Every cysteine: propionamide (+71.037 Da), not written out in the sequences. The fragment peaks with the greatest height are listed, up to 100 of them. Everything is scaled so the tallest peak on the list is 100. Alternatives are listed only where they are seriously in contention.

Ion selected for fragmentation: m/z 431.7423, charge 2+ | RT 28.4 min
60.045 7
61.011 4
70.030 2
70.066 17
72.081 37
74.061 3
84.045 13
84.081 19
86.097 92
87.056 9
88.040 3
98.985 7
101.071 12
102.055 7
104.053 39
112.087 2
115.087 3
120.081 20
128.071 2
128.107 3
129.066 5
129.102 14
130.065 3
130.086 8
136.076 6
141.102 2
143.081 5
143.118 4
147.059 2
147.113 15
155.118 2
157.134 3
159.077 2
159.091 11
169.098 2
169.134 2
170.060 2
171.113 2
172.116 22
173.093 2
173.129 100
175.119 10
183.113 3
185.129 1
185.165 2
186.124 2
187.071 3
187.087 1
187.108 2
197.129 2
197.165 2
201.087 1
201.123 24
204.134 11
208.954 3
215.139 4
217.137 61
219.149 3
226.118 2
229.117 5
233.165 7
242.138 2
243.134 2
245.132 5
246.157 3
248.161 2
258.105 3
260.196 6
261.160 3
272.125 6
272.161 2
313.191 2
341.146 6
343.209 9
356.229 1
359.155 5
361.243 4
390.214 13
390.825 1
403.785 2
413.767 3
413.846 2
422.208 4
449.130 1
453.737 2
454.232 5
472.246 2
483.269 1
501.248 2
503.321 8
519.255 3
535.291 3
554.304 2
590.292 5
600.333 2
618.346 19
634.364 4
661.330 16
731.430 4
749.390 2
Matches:
* LDVLCTK [very likely]
Mods: only the fixed ones | Molecular formula: C37H67N9O12S | Calculated mass: 861.4630 Da | Intensity explained: 28% | Backbone bonds with an ion: 6 of 6 | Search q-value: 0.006 | Protein: 5'-nucleotidase (NT5E, P21589) | Neutral mass: 861.470 Da | Order not fixed by the main ion series: none
Ions assigned:
m/z 72.081: immonium V
m/z 74.061: immonium T
m/z 84.081: immonium K-NH3
m/z 86.097: immonium L/I
m/z 88.040: immonium D
m/z 129.102: y1-H2O
m/z 130.086: y1-NH3
m/z 147.113: y1
m/z 201.123: a2
m/z 229.117: b2
m/z 248.161: y2
m/z 422.208: y3
m/z 535.291: y4
m/z 634.364: y5
m/z 749.390: y6

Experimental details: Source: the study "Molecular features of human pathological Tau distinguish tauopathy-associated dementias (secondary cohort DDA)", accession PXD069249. The sample originates from Homo sapiens. Proteolysis was carried out with trypsin. MS instrument: Q Exactive HF | fragmentation: HCD.